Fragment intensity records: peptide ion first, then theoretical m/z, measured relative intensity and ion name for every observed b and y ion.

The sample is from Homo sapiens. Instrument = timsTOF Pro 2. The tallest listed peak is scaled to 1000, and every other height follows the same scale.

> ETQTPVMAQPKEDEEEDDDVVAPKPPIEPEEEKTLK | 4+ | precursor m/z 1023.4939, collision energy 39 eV
487.264	817 "y8^2"
656.325	416 "b6"
705.380	737 "y12^2"
853.472	1000 "y15^2"
903.006	453 "y16^2"
1067.568	715 "y19^2"
1211.609	832 "b11"

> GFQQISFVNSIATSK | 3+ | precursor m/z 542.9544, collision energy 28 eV
205.097	601 "b2"
360.698	506 "y7^2"
406.230	601 "y4"
461.214	399 "b4"
519.314	298 "y5"
574.298	584 "b5"
606.346	382 "y6"
661.330	652 "b6"
720.389	1000 "y7"
808.399	360 "b7"
819.457	449 "y8"
966.525	360 "y9"
1053.557	320 "y10"

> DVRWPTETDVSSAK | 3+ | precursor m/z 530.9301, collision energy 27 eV
305.182	222 "y3"
371.204	386 "b3"
378.195	133 "b6^2"
392.214	171 "y4"
442.717	722 "b7^2"
491.282	734 "y5"
550.754	626 "b9^2"
557.283	222 "b4"
606.309	797 "y6"
687.320	741 "b12^2"
688.844	1000 "y12^2"
707.357	658 "y7"
738.378	620 "y13^2"
755.383	563 "b6"
836.400	240 "y8"
884.426	481 "b7"
937.447	443 "y9"
1100.501	551 "b9"

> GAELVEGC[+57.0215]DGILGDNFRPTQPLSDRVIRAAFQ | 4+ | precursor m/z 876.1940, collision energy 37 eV
258.108	375 "b3"
371.193	1000 "b4"
470.261	844 "b5"
480.791	335 "y8^2"
599.304	685 "b6"
656.325	186 "b7"
705.404	110 "y6"
801.442	498 "y14^2"
816.356	309 "b8"
902.420	322 "b17^2"
931.383	375 "b9"
988.404	153 "b10"
1101.488	150 "b11"
1201.140	30 "y21^2"
1214.572	136 "b12"

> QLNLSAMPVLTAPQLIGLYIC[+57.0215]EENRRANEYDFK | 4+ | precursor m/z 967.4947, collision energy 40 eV
242.150	167 "b2"
469.277	408 "b4"
556.309	461 "b5"
627.346	665 "b6"
721.345	628 "y11^2"
758.387	707 "b7"
922.423	1000 "y14^2"
1067.592	272 "b10"
1145.550	393 "y18^2"
1168.639	534 "b11"
1239.677	220 "b12"
1314.647	330 "y21^2"
1400.690	466 "y23^2"
1441.682	199 "y11"
1457.232	366 "y24^2"

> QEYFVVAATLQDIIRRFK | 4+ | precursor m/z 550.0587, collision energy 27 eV
258.108	267 "b2"
421.172	448 "b3"
538.322	746 "y8^2"
568.240	509 "b4"
594.864	939 "y9^2"
645.388	1000 "y10^2"
667.309	242 "b5"
680.907	364 "y11^2"
716.425	497 "y12^2"
765.959	721 "y13^2"
766.377	388 "b6"
837.414	509 "b7"

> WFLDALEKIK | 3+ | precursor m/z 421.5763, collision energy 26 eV
408.745	940 "y7^2"
517.334	690 "y4"
538.821	833 "y9^2"
701.456	440 "y6"
816.483	1000 "y7"
929.567	548 "y8"

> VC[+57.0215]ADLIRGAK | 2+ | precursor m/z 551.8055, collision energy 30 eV
260.106	196 "b2"
431.272	266 "y4"
446.170	416 "b4"
544.357	371 "y5"
559.254	241 "b5"
657.441	280 "y6"
772.468	1000 "y7"
843.505	916 "y8"
956.498	283 "b9"
1003.535	437 "y9"

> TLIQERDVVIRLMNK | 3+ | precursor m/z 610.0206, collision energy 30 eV
261.156	366 "y2"
486.805	100 "y8^2"
505.280	434 "y4"
662.391	354 "b11^2"
686.890	578 "y11^2"
750.919	618 "y12^2"
774.465	1000 "y6"
784.453	414 "b13^2"
807.461	490 "y13^2"
841.475	598 "b14^2"
864.003	454 "y14^2"
873.534	163 "y7"
955.521	187 "b8"

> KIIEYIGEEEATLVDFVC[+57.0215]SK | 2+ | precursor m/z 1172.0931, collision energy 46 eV
493.244	505 "y4"
647.376	333 "b5"
755.339	1000 "y6"
760.460	409 "b6"
817.482	871 "b7"
946.524	871 "b8"